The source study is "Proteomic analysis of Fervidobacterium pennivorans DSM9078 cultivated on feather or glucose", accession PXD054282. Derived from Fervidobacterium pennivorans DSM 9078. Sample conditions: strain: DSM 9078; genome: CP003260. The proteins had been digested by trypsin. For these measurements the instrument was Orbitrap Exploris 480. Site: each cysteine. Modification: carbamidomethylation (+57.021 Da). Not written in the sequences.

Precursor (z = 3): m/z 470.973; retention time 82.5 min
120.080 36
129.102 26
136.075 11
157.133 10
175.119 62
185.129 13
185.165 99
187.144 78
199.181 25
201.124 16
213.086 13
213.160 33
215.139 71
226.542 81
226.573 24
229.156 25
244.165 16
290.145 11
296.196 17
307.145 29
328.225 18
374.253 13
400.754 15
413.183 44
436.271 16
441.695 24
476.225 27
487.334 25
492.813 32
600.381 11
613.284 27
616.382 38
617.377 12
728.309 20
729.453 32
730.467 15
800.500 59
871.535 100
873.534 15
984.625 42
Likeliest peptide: IVTLIAALEIAKR
Conf.: 99%
Modified residues: none | Molecular formula: C65H119N17O17 | Theoretical neutral mass: 1409.8970 Da | Cleavages seen: 9 of 12 | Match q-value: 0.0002 | Organism: Fervidobacterium pennivorans | Observed mass: 1409.897 Da
Fragment annotation: 157.13 [int(IA-28)], 175.12 [y1], 185.13 [int(IA)], 185.17 [a2], 187.14 [int(TL-28)], 201.12 [int(VT)], 213.16 [b2], 215.14 [int(TL)], 296.20 [b3-18], 328.23 [int(TLI)], 374.25 [y3], 400.75 [y7^2], 436.27 [y8^2], 487.33 [y4], 492.81 [y9^2], 616.38 [y5], 729.45 [y6], 800.50 [y7], 871.54 [y8], 984.63 [y9]